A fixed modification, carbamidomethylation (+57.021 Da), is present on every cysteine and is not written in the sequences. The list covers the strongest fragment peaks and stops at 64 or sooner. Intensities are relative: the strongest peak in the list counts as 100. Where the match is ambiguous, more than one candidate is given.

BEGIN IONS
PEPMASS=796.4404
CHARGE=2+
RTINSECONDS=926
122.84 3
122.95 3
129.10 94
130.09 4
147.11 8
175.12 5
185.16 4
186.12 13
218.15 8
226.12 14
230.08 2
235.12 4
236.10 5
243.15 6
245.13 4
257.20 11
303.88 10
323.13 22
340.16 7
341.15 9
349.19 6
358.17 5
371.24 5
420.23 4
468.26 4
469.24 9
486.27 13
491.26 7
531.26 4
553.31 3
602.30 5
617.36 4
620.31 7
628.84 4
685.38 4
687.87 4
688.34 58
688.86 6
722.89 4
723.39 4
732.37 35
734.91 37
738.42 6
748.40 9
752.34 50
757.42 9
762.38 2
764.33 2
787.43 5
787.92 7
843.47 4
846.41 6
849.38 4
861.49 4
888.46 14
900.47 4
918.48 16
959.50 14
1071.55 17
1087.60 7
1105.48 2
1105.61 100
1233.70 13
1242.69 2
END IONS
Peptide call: DNKKPFIKEAAMAK with an M+1 precursor (99%)
Elemental formula: C71H119N19O20S | Calculated mass: 1589.8599 Da | Share of listed intensity explained: 48% | Backbone bonds with an ion: 12 of 13 | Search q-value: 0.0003 | Precursor neutral mass: 1590.866 Da (M+1 peak) | Order taken from the database: P5-F6
What each peak is: y1-H2O 129.10, y1-NH3 130.09, y1 147.11, y2 218.15, b2 230.08, b3-H2O 340.16, b3-NH3 341.15, y3 349.19, b3 358.17, int(NKK) 371.24, y4 420.23, b4-H2O 468.26, b4-NH3 469.24, b4 486.27, y5 491.26, y10(2+) 553.31, y6-H2O 602.30, y11(2+) 617.36, y6 620.31, b13(2+) 722.89, b13(2+) M+1 723.39, y13(2+) 738.42, y7 748.40, p-NH3(2+) 787.43, p-NH3(2+) M+1 787.92, b7 843.47, y8 861.49, y10-H2O 1087.60, y10 1105.61, y11 1233.70, b11 1242.69

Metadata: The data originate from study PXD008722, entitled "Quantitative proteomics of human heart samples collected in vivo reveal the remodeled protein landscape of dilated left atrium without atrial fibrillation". The sample originates from Homo sapiens. Deep label-free proteomics of cardiac biopsies taken during mitral valve surgery from patients with mitral valve regurgitation and dilated left atrium but no atrial fibrillation, comparing right atrium, left atrium and left ventricle. These runs cover only right atrial biopsies from three individuals, each pre-fractionated into 12 high-pH fractions. Sample details: material: right atrium biopsy; clinical group: mitral valve regurgitation; fraction: 10. Proteolytic enzyme: trypsin. Setup: Q Exactive, HCD.